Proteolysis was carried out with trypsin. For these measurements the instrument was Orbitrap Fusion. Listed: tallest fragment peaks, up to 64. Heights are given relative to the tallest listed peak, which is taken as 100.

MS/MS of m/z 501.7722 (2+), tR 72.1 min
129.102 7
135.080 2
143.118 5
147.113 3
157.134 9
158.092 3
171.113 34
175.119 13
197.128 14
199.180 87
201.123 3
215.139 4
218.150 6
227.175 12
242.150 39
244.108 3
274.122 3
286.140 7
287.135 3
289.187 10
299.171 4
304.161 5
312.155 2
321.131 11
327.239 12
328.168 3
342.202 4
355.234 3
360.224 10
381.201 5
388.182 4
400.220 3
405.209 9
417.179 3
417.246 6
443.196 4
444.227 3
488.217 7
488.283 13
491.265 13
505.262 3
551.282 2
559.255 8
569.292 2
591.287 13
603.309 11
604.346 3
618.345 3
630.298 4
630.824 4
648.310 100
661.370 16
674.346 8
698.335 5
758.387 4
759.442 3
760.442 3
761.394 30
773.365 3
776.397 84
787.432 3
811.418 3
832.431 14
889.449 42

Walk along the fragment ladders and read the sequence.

A neutral mass of 1001.530 Da follows from the precursor at m/z 501.7722 with charge 2+.

We read the y series from the C-terminus, starting from water plus a proton (19.018):
y1 175.119: +156.101 = R
y2 304.161: +129.042 = E
y3 405.209: +101.048 = T
y4 591.287: +186.078 = W
y5 648.310: +57.023 = G
y6 761.394: +113.084 = L/I
y7 832.431: +71.037 = A
y8 889.449: +57.018 = G
Whole peptide (MH+) minus the last y ion: 113.09 = L/I

Reading from the N-terminal end, the b series starts at a proton (1.007):
b2 171.113: +170.106 = a gap that fits A + V, or G + L/I (order open)
b3 242.150: +71.037 = A
b4 355.234: +113.084 = L/I

With a calculated mass of 1001.529 Da, LGALGWTER is the matched peptide. The masses do not tell L from I, so that choice is not read from the ladders.

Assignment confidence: very strong, 99%
Peaks accounted for: 143.118 a2, 158.092 y1-NH3, 171.113 b2, 175.119 y1, 242.150 b3, 244.108 int. GW, 287.135 y2-NH3, 299.171 int. GALG, 304.161 y2, 327.239 a4, 355.234 b4, 381.201 y6^2+, 388.182 y3-NH3, 405.209 y3, 417.179 int. WTE, 591.287 y4, 630.298 y5-H2O, 648.310 y5, 761.394 y6, 832.431 y7, 889.449 y8